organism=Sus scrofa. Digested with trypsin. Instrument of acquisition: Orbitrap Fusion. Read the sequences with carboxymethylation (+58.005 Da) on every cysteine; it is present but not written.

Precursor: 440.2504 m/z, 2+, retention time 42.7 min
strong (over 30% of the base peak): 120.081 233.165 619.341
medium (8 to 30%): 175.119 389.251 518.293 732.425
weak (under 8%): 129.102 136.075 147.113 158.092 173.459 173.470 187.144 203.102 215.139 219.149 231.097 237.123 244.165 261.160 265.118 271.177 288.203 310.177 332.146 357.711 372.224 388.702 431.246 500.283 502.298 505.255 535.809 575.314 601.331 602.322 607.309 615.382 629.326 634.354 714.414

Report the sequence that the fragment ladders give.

Precursor (2+) at m/z 440.2504: neutral mass 878.486 Da.

The y-ion series, read from the C-terminus, with a start of 19.018 (water plus a proton):
y1 175.119: +156.101 = R
y2 288.203: +113.084 = L/I
y3 389.251: +101.048 = T
y4 518.293: +129.042 = E
y5 619.341: +101.048 = T
y6 732.425: +113.084 = L/I
Last y ion to MH+: 147.07 = F

Matched peptide: FITETLR. Calculated mass: 878.486 Da. The mass differences alone cannot distinguish L from I.

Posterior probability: 0.99
Peaks accounted for: 120.081 -> imm(F) | 158.092 -> y1-NH3 | 175.119 -> y1 | 187.144 -> int IT-CO | 203.102 -> int TE-CO | 215.139 -> int IT | 231.097 -> int TE | 233.165 -> a2 | 261.160 -> b2 | 271.177 -> y2-NH3 | 288.203 -> y2 | 310.177 -> y5²⁺ | 332.146 -> int TET | 357.711 -> y6-H2O²⁺ | 372.224 -> y3-NH3 | 389.251 -> y3 | 431.246 -> precursor-H2O²⁺ | 500.283 -> y4-H2O | 518.293 -> y4 | 601.331 -> y5-H2O | 619.341 -> y5 | 714.414 -> y6-H2O | 732.425 -> y6